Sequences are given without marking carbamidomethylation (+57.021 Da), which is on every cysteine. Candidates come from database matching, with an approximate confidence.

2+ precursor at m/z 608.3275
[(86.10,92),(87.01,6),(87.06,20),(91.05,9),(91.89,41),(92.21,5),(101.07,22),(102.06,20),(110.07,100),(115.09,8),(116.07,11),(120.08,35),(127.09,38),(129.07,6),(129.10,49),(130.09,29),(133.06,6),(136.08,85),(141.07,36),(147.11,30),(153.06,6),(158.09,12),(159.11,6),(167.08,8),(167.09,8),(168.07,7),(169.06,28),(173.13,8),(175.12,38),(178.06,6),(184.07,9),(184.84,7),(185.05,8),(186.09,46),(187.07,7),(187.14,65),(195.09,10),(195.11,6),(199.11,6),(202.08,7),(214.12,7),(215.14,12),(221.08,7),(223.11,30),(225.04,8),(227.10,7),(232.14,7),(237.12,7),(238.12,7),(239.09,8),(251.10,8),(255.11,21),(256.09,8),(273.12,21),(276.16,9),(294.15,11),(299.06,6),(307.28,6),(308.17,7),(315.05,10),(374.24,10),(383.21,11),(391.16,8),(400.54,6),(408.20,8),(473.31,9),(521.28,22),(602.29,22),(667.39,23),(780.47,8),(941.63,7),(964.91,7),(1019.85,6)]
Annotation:
* 110.07 = immonium H
* 86.10 = immonium L/I
* 136.08 = immonium Y
* 129.10 = y1-H2O
* 186.09 = b2
* 223.11 = int(SY-CO)
* 147.11 = y1
* 130.09 = y1-NH3
* 169.06 = b2-NH3
* 667.39 = y6
* 255.11 = b3-H2O
* 273.12 = b3
* 87.06 = immonium N
* 158.09 = a2
* 294.15 = int(GHV)
* 195.09 = int(GH)
* 374.24 = y3
* 473.31 = y4
* 184.07 = int(NS-H2O)
* 167.09 = int(GH-CO)
* 780.47 = y7
* 256.09 = b3-NH3
* 408.20 = int(GHVN)
* 251.10 = int(SY)
* 308.17 = int(LGH)
* 214.12 = int(VN)
* 202.08 = int(NS)
Proposed peptide: ANSYLGHVNIK (secure, 99%)
Elemental formula: C54H86N16O16; Calculated monoisotopic mass: 1214.6408 Da; Cleavages seen: 7 of 10; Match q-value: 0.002; From protein: Complement C3 (C3, A0A6I9IV73); Location: 79-89; Organism: Vicugna pacos; Observed mass: 1214.640 Da

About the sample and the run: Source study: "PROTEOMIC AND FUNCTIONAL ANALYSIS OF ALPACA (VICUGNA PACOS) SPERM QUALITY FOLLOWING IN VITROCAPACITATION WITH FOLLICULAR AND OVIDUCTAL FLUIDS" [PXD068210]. Sampled organism(s): Vicugna pacos. Experimental condition: material: follicular fluid; time: preovulatory (7-9 mm follicles). Enzyme used for proteolysis: trypsin. Instrument: Q Exactive; fragmentation: HCD.